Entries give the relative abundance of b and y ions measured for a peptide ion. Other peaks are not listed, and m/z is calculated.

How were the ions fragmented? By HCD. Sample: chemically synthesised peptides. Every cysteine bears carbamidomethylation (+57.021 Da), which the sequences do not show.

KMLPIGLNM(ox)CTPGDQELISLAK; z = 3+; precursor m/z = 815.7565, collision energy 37
147.11 49 y1
218.15 56 y2
260.14 19 b2
331.23 19 y3
373.23 98 b3
418.27 85 y4
470.28 13 b4
507.78 12 b9^2
531.35 39 y5
583.36 37 b5
585.82 34 y11^2
640.39 21 b6
644.43 23 y6
753.47 23 b7
773.48 16 y7
867.51 26 b8
901.54 19 y8
1014.55 10 b9
1016.56 18 y9
1073.58 27 y10
1170.64 100 y11

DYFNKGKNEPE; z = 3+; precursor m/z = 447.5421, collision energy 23
148.06 3 y1
245.11 10 y2
279.10 9 b2
374.16 1 y3
401.21 2 y7^2
426.17 1 b3
458.23 14 y8^2
484.24 1 b8^2
488.20 1 y4
531.76 100 y9^2
548.76 5 b9^2
597.28 2 b10^2
613.30 4 y10^2
616.29 1 y5
673.32 4 y6
801.41 2 y7
853.42 1 b7
915.45 1 y8

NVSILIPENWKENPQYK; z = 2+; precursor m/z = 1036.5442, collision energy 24
214.12 8 b2
301.15 3 b3
414.23 18 b4
527.32 55 b5
535.29 14 y4
640.40 48 b6
649.33 6 y5
716.85 8 y11^2
773.39 5 y12^2
778.37 3 y6
829.93 10 y13^2
886.47 3 y14^2
929.99 16 y15^2
963.49 2 b16^2
1432.69 100 y11
1537.80 3 b13
1545.77 10 y12
1658.85 7 y13

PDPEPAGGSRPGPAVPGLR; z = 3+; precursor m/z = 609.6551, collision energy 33
175.12 4 y1
213.09 17 b2
221.64 1 y4^2
310.14 2 b3
439.18 6 b4
442.28 3 y4
553.83 1 y11^2
582.34 2 y12^2
610.85 13 y13^2
646.37 10 y14^2
694.89 100 y15^2
759.41 7 y16^2
807.94 34 y17^2
863.51 2 y9
865.45 5 y18^2

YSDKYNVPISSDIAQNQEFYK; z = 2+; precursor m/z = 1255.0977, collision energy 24
310.18 1 y2
366.13 1 b3
457.24 1 y3
494.22 1 b4
586.29 1 y4
657.29 1 b5
714.35 1 y5
771.33 1 b6
828.39 1 y6
870.40 11 b7
956.45 1 y7
967.45 1 b8
1008.49 1 y17^2
1026.98 1 b18^2
1027.48 1 y8
1072.54 1 y18^2
1080.54 1 b9
1100.51 1 b19^2
1130.05 1 y19^2
1140.57 1 y9
1167.57 1 b10
1173.57 1 y20^2
1182.04 1 b20^2
1255.60 100 y10
1342.63 1 y11
1369.63 1 b12
1429.66 1 y12
1482.71 1 b13
1542.74 1 y13
1553.75 1 b14
1639.80 8 y14
1681.81 1 b15
1738.86 1 y15
1795.85 1 b16
1852.91 1 y16
1923.91 1 b17